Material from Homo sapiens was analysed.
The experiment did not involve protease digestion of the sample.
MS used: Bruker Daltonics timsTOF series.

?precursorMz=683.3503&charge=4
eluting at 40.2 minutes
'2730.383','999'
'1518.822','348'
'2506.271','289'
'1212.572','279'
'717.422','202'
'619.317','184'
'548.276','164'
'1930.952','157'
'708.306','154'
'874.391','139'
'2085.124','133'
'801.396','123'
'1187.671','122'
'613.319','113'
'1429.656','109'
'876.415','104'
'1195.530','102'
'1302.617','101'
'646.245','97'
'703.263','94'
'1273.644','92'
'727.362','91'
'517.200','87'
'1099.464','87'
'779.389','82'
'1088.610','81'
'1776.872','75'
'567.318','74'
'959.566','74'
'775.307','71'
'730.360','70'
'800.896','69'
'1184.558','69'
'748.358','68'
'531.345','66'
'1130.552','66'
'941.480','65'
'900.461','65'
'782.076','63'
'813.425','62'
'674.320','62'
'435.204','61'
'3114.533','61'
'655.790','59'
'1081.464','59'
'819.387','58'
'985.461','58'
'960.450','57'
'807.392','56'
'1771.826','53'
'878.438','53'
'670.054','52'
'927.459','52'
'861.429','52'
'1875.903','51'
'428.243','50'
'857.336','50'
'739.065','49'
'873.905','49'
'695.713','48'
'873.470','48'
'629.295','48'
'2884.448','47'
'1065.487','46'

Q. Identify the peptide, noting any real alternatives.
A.
1) SHYEEGPGKNLPFSVENKWSLLAK: high, 99%

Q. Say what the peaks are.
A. b4 517.200; y5 531.345; b15+++ 548.276; b17+++ 629.295; b5 646.245; y19+++ 695.713; b6 703.263; y6 717.422; b8 857.336; y15++ 873.470; y8 959.566; b9 985.461; b10-H2O 1081.464; y9 1088.610; b10 1099.464; a11 1184.558; y10 1187.671; b11-NH3 1195.530; b11 1212.572; y13 1518.822; b16 1771.826; y19 2085.124; y22 2506.271; parent 2730.383

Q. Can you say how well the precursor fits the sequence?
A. The theoretical m/z is 683.3526, which gives an error of -3.4 ppm.